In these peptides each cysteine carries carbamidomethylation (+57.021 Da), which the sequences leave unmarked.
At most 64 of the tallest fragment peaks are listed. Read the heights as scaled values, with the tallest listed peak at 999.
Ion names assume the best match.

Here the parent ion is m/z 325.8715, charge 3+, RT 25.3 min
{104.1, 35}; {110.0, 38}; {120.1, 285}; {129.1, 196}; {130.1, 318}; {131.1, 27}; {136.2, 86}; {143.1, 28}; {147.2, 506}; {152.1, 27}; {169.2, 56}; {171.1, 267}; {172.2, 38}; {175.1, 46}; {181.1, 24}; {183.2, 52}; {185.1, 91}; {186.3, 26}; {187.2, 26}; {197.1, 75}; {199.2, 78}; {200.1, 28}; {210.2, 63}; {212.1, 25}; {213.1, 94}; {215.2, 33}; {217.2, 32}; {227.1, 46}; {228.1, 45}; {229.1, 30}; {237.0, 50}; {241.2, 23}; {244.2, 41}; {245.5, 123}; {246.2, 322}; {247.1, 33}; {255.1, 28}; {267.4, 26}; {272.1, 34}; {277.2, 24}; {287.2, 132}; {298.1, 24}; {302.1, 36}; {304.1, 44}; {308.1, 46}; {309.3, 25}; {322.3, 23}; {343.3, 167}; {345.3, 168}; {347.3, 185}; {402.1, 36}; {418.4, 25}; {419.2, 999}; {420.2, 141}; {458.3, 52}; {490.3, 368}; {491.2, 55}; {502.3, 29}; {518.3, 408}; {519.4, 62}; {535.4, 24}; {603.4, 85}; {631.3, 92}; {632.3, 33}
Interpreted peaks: y1+ +K = 147.2, y2+ +V = 246.2, y3+ +V = 345.3, y4+ +I = 458.3, b2+ +FR = 304.1, b3+ +D = 419.2, b4+ +V = 518.3, b5+ +I = 631.3, y1-H2O+ = 129.1, y1-NH3+ = 130.1, b2-NH3+ = 287.2, b3-NH3+ = 402.1, imm(F) = 120.1, b3+ iso1 = 420.2, b4+ iso1 = 519.4, b5+ iso1 = 632.3
Peptide call: FRDVIVVK, 0.98
PTMs: none; Molecular formula: C46H78N12O11; Bonds covered: 6 of 7; Source protein: Titin (TTN, Q8WZ42); Protein positions: 26722-26729; Observed mass: 974.593 Da

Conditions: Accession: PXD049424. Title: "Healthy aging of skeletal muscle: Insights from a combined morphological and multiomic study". Sample source (organism): Homo sapiens. The proteins had been digested by trypsin. For these measurements the instrument was Orbitrap Fusion Lumos and fragmentation was done by HCD. Expect fragment mass errors of up to 0.5 m/z.